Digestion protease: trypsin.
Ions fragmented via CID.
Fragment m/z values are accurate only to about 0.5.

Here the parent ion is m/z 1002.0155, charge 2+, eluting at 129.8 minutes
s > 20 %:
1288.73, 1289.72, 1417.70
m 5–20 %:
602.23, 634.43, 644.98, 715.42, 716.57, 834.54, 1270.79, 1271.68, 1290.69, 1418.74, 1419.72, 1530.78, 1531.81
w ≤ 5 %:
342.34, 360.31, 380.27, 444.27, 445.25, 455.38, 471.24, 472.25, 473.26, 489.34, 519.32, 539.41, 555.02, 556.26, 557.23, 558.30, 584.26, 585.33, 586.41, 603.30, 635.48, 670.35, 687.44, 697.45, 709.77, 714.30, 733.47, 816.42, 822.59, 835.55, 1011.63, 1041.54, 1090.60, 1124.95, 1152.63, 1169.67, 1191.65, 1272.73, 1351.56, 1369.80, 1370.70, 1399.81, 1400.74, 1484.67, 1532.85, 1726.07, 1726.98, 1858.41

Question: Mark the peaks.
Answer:
360.31 b3
445.25 a4
473.26 b4
519.32 y4
558.30 a5
586.41 b5
634.43 y5
635.48 y5 13C
644.98 y11++
687.44 a6
697.45 b6-H2O
715.42 b6
716.57 b6 13C
733.47 y6
822.59 y14++
834.54 y7
835.55 y7 13C
1090.60 y9
1152.63 b10-NH3
1169.67 b10
1271.68 y11-NH3
1272.73 y11-NH3 13C
1288.73 y11
1289.72 y11 13C
1369.80 b12
1370.70 b12 13C
1399.81 y12-H2O
1417.70 y12
1418.74 y12 13C
1484.67 b13
1530.78 y13
1531.81 y13 13C

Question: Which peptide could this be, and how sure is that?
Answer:
1) MLDILEPTQQTVDQLMK	0.99

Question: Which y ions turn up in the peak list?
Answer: y4, y5, y6, y7, y9, y11, y12, y13 and y14.